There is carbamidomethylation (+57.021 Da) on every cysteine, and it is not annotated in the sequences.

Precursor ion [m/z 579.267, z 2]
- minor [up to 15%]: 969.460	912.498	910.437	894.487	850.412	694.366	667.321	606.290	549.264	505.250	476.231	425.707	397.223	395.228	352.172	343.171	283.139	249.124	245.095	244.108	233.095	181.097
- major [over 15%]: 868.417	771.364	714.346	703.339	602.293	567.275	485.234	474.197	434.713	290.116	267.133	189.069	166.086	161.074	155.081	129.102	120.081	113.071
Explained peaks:
ion	m/z
imm(F)	120.081
internal PG	155.081
a2+	161.074
y1+	166.086
b2+	189.069
internal MT	233.095
y2-H2O+	249.124
y2+	267.133
b3+	290.116
y3+	395.228
y8-H2O++	425.707
y8++	434.713
internal PGFGD	474.197
y9-H2O++	476.231
y9++	485.234
y5-H2O+	549.264
y5+	567.275
internal PGFGDK	602.293
y6+	714.346
y7+	771.364
y8-H2O+	850.412
y8+	868.417
y9+	969.460
Peptide call: GMTPGFGDKTF (prob. 99%)
PTMs: none; Theoretical neutral mass: 1156.5223 Da; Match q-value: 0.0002; Protein: Glutamate dehydrogenase 1, mitochondrial (GLUD1, P00367); Protein positions: 294-304; Taxon: Homo sapiens; Neutral mass: 1156.519 Da; Order taken from the database: G1-M2, G7-D8

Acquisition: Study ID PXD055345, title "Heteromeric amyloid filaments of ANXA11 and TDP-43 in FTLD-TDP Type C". Sample origin: Homo sapiens. Experimental condition: material: prefrontal cortex, sarkosyl-insoluble filament extract; clinical group: FTLD-TDP type C; extract: sarkosyl-insoluble, chymotrypsin digest; fraction: 4. Proteolytic enzyme: chymotrypsin. The measurements used Q Exactive Plus as the mass spectrometer and HCD for fragmentation.